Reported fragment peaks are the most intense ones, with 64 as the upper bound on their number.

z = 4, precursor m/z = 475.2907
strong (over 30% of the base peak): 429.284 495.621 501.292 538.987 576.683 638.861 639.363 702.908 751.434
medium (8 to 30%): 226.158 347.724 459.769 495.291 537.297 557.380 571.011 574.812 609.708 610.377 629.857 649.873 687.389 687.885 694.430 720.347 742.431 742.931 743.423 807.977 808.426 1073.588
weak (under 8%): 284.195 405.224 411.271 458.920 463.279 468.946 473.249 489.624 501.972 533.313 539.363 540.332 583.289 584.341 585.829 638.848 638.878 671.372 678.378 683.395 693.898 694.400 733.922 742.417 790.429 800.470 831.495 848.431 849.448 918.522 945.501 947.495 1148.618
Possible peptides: {"AVLLPKKTESHHKPKGK": "firm, 99%"}
Modified residues: none
Cleavages seen: 12 of 16
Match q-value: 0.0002
Measured neutral mass: 1897.134 Da
Stretches of unproven order: T8-E9, P14-K17
Fragment annotation: [(284.195, "b3"), (347.724, "y6^2"), (411.271, "y4-H2O"), (429.284, "y4"), (459.769, "y8^2"), (468.946, "y12^3"), (501.292, "y13^3"), (538.987, "y14^3"), (557.380, "y5"), (574.812, "y10^2"), (576.683, "y15^3"), (584.341, "int PKKTE"), (609.708, "y16^3"), (629.857, "y11-H2O^2"), (638.861, "y11^2"), (639.363, "y11^2 M+1"), (671.372, "int PKKTES"), (693.898, "y12-H2O^2"), (694.400, "y12-NH3^2"), (694.430, "y6"), (702.908, "y12^2"), (742.431, "y13-H2O^2"), (742.931, "y13-NH3^2"), (751.434, "y13^2"), (807.977, "y14^2"), (831.495, "y7"), (918.522, "y8"), (1148.618, "y10")]

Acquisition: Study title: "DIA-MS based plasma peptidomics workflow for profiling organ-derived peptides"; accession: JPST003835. This sample is of Mus musculus origin. Sample conditions: material: liver; extract: endogenous peptide extract. No protease was added before measurement. The mass spectrometer was timsTOF HT.